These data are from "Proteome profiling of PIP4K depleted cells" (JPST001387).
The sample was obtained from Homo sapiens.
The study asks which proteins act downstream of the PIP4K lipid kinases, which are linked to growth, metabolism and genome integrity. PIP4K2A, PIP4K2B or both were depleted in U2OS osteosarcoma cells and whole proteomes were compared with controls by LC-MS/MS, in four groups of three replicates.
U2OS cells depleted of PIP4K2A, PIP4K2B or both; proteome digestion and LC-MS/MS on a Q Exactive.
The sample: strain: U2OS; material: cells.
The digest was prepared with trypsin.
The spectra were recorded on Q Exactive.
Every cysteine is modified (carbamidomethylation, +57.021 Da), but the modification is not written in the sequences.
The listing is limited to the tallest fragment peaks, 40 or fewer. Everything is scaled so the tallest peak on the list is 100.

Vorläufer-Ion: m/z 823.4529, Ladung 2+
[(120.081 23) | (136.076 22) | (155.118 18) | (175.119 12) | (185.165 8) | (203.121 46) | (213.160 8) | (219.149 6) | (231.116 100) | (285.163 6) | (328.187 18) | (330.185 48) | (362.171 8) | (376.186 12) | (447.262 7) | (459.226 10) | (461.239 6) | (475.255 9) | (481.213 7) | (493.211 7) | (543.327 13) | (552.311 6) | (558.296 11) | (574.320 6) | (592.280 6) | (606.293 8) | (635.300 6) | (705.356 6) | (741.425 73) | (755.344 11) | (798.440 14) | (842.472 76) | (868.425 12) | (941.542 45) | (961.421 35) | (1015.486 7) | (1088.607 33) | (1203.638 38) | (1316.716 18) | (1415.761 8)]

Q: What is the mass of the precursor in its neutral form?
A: 1644.891 Da, which is the difference m/z − 1.00728 multiplied by 2.

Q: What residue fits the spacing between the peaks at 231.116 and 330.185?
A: That is a gap of 99.069, so it matches valine (V) (residue mass 99.068).

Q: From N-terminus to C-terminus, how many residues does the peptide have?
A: The peptide is 15 residues long.

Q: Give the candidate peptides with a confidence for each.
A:
  VMVLDFVTPTPLGTR	99%

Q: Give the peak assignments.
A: 120.081 imm. F | 175.119 y1 | 185.165 VL-28 internal | 203.121 a2 | 213.160 VL internal | 231.116 b2 | 328.187 VLD internal | 330.185 b3 | 362.171 DFV internal | 376.186 LDF internal | 459.226 MVLD internal | 475.255 VLDF internal | 543.327 y5 | 558.296 b5 | 741.425 y7 | 842.472 y8 | 941.542 y9 | 1088.607 y10 | 1203.638 y11 | 1316.716 y12

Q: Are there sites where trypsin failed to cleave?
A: Count: 0.

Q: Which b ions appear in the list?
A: b2, b3 and b5.